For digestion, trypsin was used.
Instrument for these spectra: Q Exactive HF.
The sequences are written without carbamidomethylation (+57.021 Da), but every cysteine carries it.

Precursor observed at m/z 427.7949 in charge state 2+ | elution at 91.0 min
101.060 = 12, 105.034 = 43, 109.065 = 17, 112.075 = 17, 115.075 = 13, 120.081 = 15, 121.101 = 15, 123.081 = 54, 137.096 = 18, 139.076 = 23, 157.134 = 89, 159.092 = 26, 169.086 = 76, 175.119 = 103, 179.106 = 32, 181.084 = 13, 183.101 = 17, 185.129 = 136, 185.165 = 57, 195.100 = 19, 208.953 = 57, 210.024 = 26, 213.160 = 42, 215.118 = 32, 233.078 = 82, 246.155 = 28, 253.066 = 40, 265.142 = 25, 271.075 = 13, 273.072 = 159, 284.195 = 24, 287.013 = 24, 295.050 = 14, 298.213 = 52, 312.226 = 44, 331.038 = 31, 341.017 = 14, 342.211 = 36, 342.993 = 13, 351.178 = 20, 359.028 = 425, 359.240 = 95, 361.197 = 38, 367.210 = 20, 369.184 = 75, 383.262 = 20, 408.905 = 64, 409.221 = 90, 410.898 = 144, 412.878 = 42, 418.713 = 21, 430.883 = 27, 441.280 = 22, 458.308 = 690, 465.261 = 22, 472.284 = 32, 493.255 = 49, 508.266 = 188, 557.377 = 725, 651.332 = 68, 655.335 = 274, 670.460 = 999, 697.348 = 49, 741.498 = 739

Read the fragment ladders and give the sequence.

A precursor at m/z 427.7949 with charge 2+ means a neutral mass of 853.575 Da.

y ladder from the C-terminus, baseline water + proton = 19.018:
y1 175.119: +156.101 = R
y2 246.155: +71.036 = A
y3 359.240: +113.085 = L/I
y4 458.308: +99.068 = V
y5 557.377: +99.069 = V
y6 670.460: +113.083 = L/I
y7 741.498: +71.038 = A
The last y ion falls 113.08 short of MH+, which corresponds to L/I

b series, read from the N-terminus, starting from a proton (1.007):
b2 185.129: +184.122 = a gap, perhaps A + L/I
b3 298.213: +113.084 = L/I

Assigned peptide LALVVLAR, theoretical mass 853.575 Da. The ladders do not distinguish L from I.

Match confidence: 99%
Labelled peaks: a2 = 157.134 | y1 = 175.119 | b2 = 185.129 | internal LV-CO = 185.165 | internal LV = 213.160 | y2 = 246.155 | internal ALV = 284.195 | b3 = 298.213 | internal LVV = 312.226 | y3-NH3 = 342.211 | y3 = 359.240 | y4-NH3 = 441.280 | y4 = 458.308 | y5 = 557.377 | y6 = 670.460 | y7 = 741.498